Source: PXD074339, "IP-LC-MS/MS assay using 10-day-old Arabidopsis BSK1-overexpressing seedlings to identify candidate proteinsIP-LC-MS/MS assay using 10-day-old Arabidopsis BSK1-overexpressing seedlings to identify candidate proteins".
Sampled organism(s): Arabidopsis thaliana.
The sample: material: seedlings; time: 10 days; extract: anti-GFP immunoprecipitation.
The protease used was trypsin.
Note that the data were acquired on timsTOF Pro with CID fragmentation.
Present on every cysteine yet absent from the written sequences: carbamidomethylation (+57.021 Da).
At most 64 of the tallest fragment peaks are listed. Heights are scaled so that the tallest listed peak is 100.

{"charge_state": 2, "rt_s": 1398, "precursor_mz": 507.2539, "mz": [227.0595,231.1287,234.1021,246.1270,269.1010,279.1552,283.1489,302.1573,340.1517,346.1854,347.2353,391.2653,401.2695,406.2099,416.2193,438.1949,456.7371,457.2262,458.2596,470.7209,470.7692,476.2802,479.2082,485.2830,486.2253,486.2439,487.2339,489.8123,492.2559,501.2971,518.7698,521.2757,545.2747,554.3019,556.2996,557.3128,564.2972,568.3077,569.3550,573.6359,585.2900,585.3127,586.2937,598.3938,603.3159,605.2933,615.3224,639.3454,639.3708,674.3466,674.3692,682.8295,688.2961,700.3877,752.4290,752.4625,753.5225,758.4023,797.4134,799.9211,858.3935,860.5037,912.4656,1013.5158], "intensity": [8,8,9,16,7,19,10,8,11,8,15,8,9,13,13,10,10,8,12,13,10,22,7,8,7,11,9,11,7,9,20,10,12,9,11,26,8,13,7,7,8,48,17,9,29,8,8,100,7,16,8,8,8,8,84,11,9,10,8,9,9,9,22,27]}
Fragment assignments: 347.24 -> y3+ +VTK; 476.28 -> y4+ +E; 639.35 -> y5+ +Y; 752.43 -> y6+ +L; 912.47 -> y7+ +C; 456.74 -> y7++; 1013.52 -> precursor+
First choice: TCLYEVTK
Confidence: 99%
Could also be: nothing close
Modifications: only the fixed ones | Chemical formula: C44H72N10O15S | Theoretical neutral mass: 1012.4899 Da | Mass error: +3.3 ppm | Backbone bonds with an ion: 5 of 7 | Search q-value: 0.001 | Measured neutral mass: 1012.493 Da | Residues the ladder does not order: V6-K8